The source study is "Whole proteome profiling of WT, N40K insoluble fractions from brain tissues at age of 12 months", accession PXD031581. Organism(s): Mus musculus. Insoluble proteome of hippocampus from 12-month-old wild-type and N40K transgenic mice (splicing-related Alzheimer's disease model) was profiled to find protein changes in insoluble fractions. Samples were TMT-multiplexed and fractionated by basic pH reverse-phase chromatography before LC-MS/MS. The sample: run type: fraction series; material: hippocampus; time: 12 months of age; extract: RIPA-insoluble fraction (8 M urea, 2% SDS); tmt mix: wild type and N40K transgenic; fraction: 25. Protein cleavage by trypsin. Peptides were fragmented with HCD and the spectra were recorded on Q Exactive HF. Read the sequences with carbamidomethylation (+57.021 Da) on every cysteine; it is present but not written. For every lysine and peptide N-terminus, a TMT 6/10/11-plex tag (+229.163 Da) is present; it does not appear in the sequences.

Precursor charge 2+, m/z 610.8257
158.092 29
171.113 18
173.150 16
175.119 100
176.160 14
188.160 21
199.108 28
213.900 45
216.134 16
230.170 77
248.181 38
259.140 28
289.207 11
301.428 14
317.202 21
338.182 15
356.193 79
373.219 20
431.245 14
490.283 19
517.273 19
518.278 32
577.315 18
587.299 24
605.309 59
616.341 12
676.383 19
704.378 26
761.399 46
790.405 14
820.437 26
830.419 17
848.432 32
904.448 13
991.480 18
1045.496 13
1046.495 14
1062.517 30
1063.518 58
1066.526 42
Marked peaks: y1-NH3 at 158.09, PT-CO internal at 171.11, y1 at 175.12, PT internal at 199.11, whole tag at 230.17, y5++ at 259.14, a1 at 289.21, b1 at 317.20, y3-NH3 at 356.19, y3 at 373.22, b2 at 431.25, a3 at 490.28, y5 at 517.27, b3 at 518.28, a4 at 577.32, b4-H2O at 587.30, b4 at 605.31, y6 at 616.34, a5 at 676.38, b5 at 704.38, b6 at 761.40, y8 at 790.41, a7 at 820.44, b7-H2O at 830.42, b7 at 848.43, y9 at 904.45
Best candidate: SNSSVGSPTR (prob. 0.99)
Modifications: only the fixed ones | Precursor mass error: +0.7 ppm | Explained intensity: 69% | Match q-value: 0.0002 | From protein: Protein TANC2 (Tanc2, A2A690) | Position in protein: 1474-1483 | Protein's organism: Mus musculus | Observed mass: 1219.637 Da